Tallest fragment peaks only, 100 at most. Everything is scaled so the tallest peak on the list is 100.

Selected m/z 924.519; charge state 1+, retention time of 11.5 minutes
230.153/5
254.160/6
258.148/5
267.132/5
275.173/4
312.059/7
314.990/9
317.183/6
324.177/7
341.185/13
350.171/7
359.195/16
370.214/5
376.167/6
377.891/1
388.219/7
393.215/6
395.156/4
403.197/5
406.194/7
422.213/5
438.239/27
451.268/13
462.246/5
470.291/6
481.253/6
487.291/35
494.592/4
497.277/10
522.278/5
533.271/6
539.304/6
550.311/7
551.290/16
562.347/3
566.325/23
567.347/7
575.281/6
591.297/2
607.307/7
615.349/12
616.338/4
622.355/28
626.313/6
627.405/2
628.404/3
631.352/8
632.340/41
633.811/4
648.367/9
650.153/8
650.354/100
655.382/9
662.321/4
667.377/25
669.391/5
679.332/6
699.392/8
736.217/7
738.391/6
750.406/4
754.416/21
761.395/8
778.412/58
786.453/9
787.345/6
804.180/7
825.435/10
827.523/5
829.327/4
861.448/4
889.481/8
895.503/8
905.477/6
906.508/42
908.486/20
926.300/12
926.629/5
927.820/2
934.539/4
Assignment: VASTKYQK, probability 0.99
Modified residues: none
Formula: C41H69N11O13
Monoisotopic mass: 923.5076 Da
Explained intensity: 54%
Identified fragments:
a3 230.153
b3 258.148
y2 275.173
internal STK 317.183
b4-H2O 341.185
b4 359.195
internal ASTK 388.219
internal TKY 393.215
y3 438.239
b5 487.291
y4 566.325
a6 622.355
b6-H2O 632.340
b6 650.354
y5 667.377
y6 754.416
b7-NH3 761.395
b7 778.412
p-H2O 906.508

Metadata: The sample was prepared from Homo sapiens. Islets lysed by bead beating in IGEPAL buffer; HLA-I complexes immunoprecipitated with W6/32 beads, peptides acid-eluted, 5 kDa filtered, C18 cleaned; nanoElute Aurora C18 60 min gradient on timsTOF SCP, DDA-PASEF. Conditions of this sample: material: pancreatic islets; clinical group: non-diabetic donor; treatment: none (untreated); extract: HLA class I-bound peptides (W6/32 immunoprecipitation). Digestion: none; peptides measured without protease treatment. What were the spectra measured on? timsTOF SCP.